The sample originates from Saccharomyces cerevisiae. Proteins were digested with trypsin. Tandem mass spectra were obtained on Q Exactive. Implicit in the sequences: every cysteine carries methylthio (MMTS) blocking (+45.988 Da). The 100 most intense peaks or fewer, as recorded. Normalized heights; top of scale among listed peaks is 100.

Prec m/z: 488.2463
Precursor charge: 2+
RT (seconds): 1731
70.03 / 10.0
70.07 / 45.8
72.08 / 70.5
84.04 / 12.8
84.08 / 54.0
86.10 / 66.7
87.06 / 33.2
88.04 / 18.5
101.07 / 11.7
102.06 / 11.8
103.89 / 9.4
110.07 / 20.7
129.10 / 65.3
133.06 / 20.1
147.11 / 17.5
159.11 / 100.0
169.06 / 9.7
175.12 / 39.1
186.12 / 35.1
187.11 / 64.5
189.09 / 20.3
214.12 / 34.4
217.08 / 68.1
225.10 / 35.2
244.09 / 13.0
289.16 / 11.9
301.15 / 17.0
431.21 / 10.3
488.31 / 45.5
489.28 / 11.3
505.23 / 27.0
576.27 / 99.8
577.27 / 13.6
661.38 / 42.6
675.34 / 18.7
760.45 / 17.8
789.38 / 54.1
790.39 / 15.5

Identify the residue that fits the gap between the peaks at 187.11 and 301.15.
The residue mass of asparagine (N) is 114.04, which matches the gap of 114.04.

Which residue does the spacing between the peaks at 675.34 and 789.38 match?
Here the gap is 114.04, a match for asparagine (N) with its residue mass of 114.04.

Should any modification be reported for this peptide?
Negative.

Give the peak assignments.
* 175.12 = y1 +R
* 289.16 = y2 +N
* 505.23 = y4 +SE
* 576.27 = y5 +A
* 675.34 = y6 +V
* 789.38 = y7 +N
* 187.11 = b2 +SV
* 301.15 = b3 +N
* 159.11 = a2
* 186.12 = int. VN-CO
* 189.09 = int. SE-CO
* 214.12 = int. VN
* 217.08 = int. SE
* 244.09 = int. EN
* 72.08 = Imm-V
* 84.04 = Imm-E-H2O
* 87.06 = Imm-N
* 102.06 = Imm-E
* 577.27 = y5+i
* 790.39 = y7+i

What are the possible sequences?
SVNVASENR
Confidence: very high